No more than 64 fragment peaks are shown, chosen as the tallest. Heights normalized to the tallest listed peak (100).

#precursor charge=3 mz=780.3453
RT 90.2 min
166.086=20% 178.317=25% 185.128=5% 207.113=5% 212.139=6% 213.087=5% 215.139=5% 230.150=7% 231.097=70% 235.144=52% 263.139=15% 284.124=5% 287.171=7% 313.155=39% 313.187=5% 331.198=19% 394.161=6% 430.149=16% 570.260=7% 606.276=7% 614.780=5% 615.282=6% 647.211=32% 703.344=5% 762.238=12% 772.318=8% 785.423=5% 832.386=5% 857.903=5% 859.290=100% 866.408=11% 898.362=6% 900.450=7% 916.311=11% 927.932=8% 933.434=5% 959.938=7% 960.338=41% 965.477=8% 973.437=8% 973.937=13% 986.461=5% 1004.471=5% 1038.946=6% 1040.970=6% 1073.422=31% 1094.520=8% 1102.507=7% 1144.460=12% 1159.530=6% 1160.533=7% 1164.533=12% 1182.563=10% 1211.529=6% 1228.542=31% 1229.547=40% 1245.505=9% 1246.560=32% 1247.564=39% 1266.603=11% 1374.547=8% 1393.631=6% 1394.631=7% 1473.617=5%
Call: VYGGETKMVETALTPDAC[Carbamidomethyl]YPD + a sodium ion in place of a proton (+21.982 Da) (site open) [90%]
Protein: Immunoglobulin J chain (JCHAIN, P01591) | Location: 139-159 | Observed mass: 2338.014 Da
Fragment ions:
int(AL) 185.13
int(TK-H2O) 212.14
y2-H2O 213.09
int(LT) 215.14
int(TK) 230.15
y2 231.10
a2 235.14
b2 263.14
y3 394.16
y6 762.24
b16++ 857.90
y7 859.29
b8 866.41
y8 960.34
b9 965.48
b18++ 973.44
b18++ iso1 973.94
y19++ 1038.95
y9 1073.42
b10 1094.52
y10 1144.46
y11 1245.51
b12 1266.60
y12 1374.55
y13 1473.62

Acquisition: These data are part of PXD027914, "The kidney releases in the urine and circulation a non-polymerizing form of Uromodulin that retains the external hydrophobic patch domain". Taxonomy: Homo sapiens. Conditions of this sample: method: Orbitrap Fusion Lumos, chymotrypsin digest, EThcD. Proteins were digested with chymotrypsin. Fragmentation: HCD.